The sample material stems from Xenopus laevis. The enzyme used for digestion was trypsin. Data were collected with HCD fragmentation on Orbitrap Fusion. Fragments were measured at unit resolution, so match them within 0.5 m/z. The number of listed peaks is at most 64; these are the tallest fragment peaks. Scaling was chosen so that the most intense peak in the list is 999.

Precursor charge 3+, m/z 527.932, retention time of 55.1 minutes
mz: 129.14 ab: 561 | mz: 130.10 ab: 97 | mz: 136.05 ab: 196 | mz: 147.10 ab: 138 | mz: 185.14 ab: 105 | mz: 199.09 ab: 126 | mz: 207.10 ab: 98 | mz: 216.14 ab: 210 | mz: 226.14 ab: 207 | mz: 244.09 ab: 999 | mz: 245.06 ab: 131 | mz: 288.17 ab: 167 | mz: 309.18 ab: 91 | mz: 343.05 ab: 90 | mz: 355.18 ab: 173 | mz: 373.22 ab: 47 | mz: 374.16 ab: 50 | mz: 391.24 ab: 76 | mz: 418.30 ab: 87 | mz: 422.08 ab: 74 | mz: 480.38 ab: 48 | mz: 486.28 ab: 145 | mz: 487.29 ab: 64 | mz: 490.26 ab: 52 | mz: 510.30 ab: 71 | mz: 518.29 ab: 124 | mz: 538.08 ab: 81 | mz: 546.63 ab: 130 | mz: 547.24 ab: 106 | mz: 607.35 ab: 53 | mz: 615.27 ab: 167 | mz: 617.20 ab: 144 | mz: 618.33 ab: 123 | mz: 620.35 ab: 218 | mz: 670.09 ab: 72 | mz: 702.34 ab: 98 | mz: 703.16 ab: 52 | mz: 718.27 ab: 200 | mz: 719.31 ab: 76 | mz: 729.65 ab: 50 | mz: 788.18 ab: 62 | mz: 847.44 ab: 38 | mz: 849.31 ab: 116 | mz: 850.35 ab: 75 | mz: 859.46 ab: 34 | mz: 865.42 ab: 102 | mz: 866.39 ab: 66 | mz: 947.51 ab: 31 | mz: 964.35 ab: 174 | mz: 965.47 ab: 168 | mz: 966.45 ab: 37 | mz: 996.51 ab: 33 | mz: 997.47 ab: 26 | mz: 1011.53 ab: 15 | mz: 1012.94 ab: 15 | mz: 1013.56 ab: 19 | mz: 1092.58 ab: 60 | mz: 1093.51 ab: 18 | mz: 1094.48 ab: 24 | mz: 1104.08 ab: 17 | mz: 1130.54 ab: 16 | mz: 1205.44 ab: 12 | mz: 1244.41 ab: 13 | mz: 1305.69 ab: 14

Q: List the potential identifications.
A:
#1 NEVFKDFSELEPK [99%]

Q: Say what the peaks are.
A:
* 147.10 = y1
* 373.22 = y3
* 486.28 = y4
* 615.27 = y5
* 702.34 = y6
* 849.31 = y7
* 964.35 = y8
* 1092.58 = y9
* 546.63 = y9++
* 620.35 = y10++
* 343.05 = b3
* 490.26 = b4
* 718.27 = b12++
* 129.14 = y1-H2O
* 355.18 = y3-H2O
* 216.14 = a2
* 226.14 = y2-H2O or b2-H2O
* 244.09 = y2 or b2
* 487.29 = y4 M+1
* 703.16 = y6 M+1
* 850.35 = y7 M+1
* 1093.51 = y9 M+1

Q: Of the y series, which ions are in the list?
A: y1, y3, y4, y5, y6, y7, y8, y9 and y10.